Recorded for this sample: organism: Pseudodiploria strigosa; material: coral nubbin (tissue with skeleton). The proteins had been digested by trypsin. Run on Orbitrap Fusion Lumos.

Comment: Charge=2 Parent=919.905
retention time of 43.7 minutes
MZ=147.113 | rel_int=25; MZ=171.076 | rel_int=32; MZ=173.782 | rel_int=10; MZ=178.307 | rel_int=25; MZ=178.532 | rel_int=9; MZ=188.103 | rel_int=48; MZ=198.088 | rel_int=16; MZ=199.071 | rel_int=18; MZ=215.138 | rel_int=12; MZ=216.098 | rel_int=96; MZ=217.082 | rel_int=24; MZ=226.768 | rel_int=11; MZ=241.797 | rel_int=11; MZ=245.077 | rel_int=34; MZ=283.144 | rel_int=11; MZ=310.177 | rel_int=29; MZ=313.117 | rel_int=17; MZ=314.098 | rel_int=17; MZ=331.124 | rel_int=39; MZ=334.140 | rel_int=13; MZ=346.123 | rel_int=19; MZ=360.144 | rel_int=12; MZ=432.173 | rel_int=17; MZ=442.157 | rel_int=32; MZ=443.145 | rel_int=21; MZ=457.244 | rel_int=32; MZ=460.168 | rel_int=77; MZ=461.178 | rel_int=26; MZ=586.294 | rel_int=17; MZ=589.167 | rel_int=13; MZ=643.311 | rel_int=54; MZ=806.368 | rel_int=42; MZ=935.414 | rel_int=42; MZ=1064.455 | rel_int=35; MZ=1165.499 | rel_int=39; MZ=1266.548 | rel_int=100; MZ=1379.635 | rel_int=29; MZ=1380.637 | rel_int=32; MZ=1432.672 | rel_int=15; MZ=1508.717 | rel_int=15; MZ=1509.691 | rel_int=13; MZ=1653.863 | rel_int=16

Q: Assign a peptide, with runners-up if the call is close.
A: NTDEITSEEYAEFYK, 99%

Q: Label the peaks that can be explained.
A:
147.113 → y1
188.103 → a2
198.088 → b2-H2O
199.071 → b2-NH3
215.138 → internal IT
216.098 → b2
217.082 → internal TD
245.077 → internal DE
310.177 → y2
313.117 → b3-H2O
314.098 → b3-NH3
331.124 → b3
346.123 → internal TDE
432.173 → a4
442.157 → b4-H2O
443.145 → b4-NH3
457.244 → y3
460.168 → b4
586.294 → y4
1165.499 → y9
1266.548 → y10
1379.635 → y11
1380.637 → y11 isotope

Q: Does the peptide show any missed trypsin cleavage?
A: The peptide contains none.

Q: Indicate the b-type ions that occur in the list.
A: b2, b3 and b4.

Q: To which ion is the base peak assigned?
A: m/z 1266.548 is assigned as y10, that is, the last 10 residues (TSEEYAEFYK), charge 1+.

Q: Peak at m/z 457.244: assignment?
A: m/z 457.244 corresponds to y3, i.e. the last 3 residues (FYK), charge 1+.